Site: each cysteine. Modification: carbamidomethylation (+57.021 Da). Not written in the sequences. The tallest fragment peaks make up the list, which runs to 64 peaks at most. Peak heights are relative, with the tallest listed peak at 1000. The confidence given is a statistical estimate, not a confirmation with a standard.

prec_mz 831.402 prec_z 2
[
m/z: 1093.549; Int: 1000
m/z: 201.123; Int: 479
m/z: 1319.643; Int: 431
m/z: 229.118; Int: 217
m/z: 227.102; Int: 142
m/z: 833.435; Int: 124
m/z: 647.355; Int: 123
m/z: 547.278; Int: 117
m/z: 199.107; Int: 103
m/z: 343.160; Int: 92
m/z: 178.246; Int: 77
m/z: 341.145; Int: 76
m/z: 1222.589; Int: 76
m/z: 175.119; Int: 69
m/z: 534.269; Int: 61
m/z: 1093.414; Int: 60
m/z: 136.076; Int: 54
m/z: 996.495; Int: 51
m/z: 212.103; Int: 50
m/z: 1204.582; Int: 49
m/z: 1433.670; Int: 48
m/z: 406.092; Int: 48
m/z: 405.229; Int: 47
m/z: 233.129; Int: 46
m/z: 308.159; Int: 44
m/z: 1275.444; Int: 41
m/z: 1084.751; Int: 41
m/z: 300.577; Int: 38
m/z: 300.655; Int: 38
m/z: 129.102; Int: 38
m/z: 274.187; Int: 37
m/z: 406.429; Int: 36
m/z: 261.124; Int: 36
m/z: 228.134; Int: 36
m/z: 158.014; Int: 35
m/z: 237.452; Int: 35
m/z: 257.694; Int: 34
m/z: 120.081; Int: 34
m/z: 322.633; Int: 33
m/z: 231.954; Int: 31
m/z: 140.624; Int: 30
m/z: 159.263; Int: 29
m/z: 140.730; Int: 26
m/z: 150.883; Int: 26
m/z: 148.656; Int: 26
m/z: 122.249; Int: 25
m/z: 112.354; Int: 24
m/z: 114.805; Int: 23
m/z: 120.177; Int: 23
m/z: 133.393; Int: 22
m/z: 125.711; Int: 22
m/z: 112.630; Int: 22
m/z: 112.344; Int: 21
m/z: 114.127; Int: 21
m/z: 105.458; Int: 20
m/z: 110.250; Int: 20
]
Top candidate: DINPEPYWLEMVR
P(correct): 0.99
Formula: C76H112N18O22S
Theoretical neutral mass: 1660.7919 Da
Matched intensity: 76%
Observed mass: 1660.789 Da
Residues the ladder does not order: D1-I2
Assignments:
136.076 imm Y
175.119 y1
199.107 PE-CO internal
201.123 a2
212.103 NP internal
227.102 PE internal
228.134 IN internal
229.118 b2
233.129 PY-CO internal
261.124 PY internal
274.187 y2
341.145 NPE internal
343.160 b3
405.229 y3
534.269 y4
547.278 y8++
647.355 y5
833.435 y6
996.495 y7
1093.549 y8
1204.582 y9-H2O
1222.589 y9
1319.643 y10

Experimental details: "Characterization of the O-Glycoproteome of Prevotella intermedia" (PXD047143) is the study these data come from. Origin (species): Prevotella intermedia ATCC 25611 = DSM 20706. Experimental condition: strain: ATCC 25611. The peptides result from digestion with trypsin. The experiment used Orbitrap Fusion Lumos as its mass spectrometer.